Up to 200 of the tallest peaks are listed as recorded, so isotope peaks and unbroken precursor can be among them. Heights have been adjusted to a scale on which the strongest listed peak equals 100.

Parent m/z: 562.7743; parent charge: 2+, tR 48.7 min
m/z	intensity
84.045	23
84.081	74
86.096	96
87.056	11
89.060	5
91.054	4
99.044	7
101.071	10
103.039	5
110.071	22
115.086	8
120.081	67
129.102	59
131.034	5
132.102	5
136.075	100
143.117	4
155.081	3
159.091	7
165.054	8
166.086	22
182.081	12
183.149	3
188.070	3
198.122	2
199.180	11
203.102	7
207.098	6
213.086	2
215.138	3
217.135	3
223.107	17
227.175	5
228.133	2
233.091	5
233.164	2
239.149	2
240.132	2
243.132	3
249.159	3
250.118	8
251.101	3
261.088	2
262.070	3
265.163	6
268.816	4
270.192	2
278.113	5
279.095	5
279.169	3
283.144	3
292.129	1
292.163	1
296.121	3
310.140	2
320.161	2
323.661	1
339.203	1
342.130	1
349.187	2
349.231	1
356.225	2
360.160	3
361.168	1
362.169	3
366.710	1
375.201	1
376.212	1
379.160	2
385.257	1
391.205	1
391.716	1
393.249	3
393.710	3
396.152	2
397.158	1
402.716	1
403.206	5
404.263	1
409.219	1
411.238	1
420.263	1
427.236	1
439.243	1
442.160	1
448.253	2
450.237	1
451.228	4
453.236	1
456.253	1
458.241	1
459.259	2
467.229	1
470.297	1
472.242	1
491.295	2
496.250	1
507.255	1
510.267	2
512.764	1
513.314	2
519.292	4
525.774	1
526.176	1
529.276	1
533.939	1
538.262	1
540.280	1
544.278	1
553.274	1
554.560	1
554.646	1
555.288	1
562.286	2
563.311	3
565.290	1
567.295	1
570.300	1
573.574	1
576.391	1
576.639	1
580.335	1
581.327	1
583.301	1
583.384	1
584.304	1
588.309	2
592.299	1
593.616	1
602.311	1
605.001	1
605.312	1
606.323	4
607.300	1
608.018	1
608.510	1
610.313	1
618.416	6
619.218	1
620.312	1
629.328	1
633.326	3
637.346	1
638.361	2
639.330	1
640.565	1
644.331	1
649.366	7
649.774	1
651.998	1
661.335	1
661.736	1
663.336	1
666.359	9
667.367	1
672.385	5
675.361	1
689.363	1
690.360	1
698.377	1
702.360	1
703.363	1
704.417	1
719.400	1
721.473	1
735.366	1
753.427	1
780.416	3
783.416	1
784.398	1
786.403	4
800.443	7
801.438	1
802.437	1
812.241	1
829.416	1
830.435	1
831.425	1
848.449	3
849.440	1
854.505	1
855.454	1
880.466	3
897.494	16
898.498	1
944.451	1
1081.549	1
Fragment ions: 84.081 immonium K-NH3 | 87.056 immonium N | 120.081 immonium F | 136.075 immonium Y | 182.081 y_1 | 228.133 int(GVA) | 278.113 y_2-H2O | 279.095 y_2-NH3 | 292.163 b_2 | 296.121 y_2 | 320.161 int(YGV) | 349.187 b_3 | 375.201 int(GVAF) | 442.160 y_3-NH3 | 448.253 b_4 | 472.242 b_8(2+) | 491.295 a_5 | 519.292 b_5 | 638.361 a_6 | 666.359 b_6 | 667.367 b_6 M+1 | 829.416 b_7
Peptide: KYGVAFYNY
Match confidence: secure
Modified residues: none
Molecular formula: C56H73N11O14
Monoisotopic mass: 1123.5338 Da
Mass error: +0.2 ppm
Cleavages seen: 7 of 8
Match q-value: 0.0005
Protein: Dedicator of cytokinesis protein 1 (DOCK1, Q14185)
Position in protein: 12-20

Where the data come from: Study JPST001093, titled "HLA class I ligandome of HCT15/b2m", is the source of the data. The sample derives from Homo sapiens. These peptides were analyzed without prior protease digestion. Source instrument: Q Exactive.